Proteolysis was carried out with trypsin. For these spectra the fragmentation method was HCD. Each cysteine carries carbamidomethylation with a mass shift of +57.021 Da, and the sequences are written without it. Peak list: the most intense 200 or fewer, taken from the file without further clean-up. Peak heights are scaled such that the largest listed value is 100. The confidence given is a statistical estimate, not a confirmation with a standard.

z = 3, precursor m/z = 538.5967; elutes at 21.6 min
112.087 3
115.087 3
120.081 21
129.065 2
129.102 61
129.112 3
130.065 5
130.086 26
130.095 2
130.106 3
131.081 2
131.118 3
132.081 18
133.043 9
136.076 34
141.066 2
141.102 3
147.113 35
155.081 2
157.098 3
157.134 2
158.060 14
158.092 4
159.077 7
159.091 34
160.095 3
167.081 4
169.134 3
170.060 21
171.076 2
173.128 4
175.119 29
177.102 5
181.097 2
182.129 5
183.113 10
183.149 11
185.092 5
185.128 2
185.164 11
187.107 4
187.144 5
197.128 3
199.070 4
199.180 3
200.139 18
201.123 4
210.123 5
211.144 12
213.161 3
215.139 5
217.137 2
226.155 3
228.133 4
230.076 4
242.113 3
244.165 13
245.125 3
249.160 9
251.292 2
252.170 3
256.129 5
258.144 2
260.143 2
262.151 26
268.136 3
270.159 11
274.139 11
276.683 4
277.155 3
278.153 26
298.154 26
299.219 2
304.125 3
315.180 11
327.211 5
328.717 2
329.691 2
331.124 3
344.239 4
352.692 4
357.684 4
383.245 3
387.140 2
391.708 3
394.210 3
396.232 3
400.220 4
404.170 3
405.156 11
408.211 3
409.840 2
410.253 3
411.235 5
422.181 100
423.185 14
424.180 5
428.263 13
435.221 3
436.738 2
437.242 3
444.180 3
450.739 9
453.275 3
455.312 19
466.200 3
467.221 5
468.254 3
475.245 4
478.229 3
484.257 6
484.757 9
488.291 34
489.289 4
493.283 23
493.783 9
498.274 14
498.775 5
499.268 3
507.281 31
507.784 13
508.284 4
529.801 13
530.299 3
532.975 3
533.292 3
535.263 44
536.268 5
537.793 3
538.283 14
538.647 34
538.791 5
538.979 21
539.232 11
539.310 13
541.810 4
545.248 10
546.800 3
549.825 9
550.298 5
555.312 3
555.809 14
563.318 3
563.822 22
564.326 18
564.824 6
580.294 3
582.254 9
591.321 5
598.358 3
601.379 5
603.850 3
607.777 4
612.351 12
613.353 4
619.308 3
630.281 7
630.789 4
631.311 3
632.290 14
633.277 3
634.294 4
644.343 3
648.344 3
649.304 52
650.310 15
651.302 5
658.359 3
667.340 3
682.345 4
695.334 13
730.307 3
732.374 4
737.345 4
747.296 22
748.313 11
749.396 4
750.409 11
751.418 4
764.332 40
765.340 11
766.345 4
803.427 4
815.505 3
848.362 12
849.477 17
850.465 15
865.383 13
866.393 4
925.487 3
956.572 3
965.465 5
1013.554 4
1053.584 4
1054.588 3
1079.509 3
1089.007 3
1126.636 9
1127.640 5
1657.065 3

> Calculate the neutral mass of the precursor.
In daltons, 1612.768, from (m/z − 1.00728) × 3.

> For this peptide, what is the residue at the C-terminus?
R, arginine.

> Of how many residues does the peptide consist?
Length: 13 residues.

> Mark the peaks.
m/z 175.119: y1 +R
m/z 262.151: y2 +S
m/z 422.181: y3 +C
m/z 535.263: y4 +L
m/z 268.136: y4^2
m/z 649.304: y5 +N
m/z 764.332: y6 +D
m/z 865.383: y7 +T
m/z 315.180: b2 +WK
m/z 158.092: b2^2
m/z 428.263: b3 +I
m/z 591.321: b4 +Y
m/z 648.344: b5 +G
m/z 749.396: b6 +T
m/z 965.465: b8 +TD
m/z 1079.509: b9 +N
m/z 245.125: y2-17
m/z 404.170: y3-18
m/z 405.156: y3-17
m/z 632.290: y5-17
m/z 747.296: y6-17
m/z 848.362: y7-17
m/z 424.180: y7-18^2
m/z 298.154: b2-17
m/z 410.253: b3-18
m/z 411.235: b3-17
m/z 631.311: b5-17
m/z 732.374: b6-17
m/z 331.124: int. TDN
m/z 423.185: int. YGTT
m/z 435.221: int. IYGT
m/z 112.087: imm(R-17)
m/z 129.112: imm(R)
m/z 133.043: imm(C(cam))
m/z 136.076: imm(Y)
m/z 159.091: imm(W)
m/z 160.095: imm(W) iso1
m/z 536.268: y4 iso1
m/z 650.310: y5 iso1
m/z 765.340: y6 iso1
m/z 766.345: y6 iso2
m/z 866.393: y7 iso1

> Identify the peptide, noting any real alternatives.
WKIYGTTDNLCSR - confident

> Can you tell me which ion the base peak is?
For m/z 422.181, the assignment is y3: the last 3 residues (CSR), charge 1+.